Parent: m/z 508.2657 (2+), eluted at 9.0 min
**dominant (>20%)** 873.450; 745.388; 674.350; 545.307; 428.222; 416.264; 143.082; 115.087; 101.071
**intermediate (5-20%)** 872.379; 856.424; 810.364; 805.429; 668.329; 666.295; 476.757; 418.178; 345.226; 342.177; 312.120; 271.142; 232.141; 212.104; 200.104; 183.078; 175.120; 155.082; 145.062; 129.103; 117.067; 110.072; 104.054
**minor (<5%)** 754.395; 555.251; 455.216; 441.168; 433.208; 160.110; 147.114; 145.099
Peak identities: 175.120 is y1 +R, 232.141 is y2 +G, 345.226 is y3 +L, 416.264 is y4 +A, 545.307 is y5 +E, 674.350 is y6 +E, 745.388 is y7 +A, 873.450 is y8 +Q, 143.082 is b2 +AA, 271.142 is b3 +Q, 342.177 is b4 +A, 856.424 is y8-NH3, 428.222 is y8-H2O^2+, 115.087 is a2, 200.104 is internal AQ, 101.071 is Q immonium
Rank 1: AAQAEEALGR
Assignment confidence: 0.99
Other possibilities: nothing close
Intensity explained: 74% | Bonds covered: 8 of 9 | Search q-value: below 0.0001 | Protein's organism: Acididesulfobacillus acetoxydans

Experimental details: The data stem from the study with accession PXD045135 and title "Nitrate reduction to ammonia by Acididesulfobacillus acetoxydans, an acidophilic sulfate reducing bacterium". Sampled organism(s): Acididesulfobacillus acetoxydans. Recorded for this sample: strain: DSM 29876; material: cells; medium: anoxic basal medium with glycerol and yeast extract; time: mid-exponential phase; treatment: sulfate as electron acceptor (20 mM sulfate). Digestion was done with trypsin. Instrument and fragmentation method: Orbitrap Exploris 480, HCD.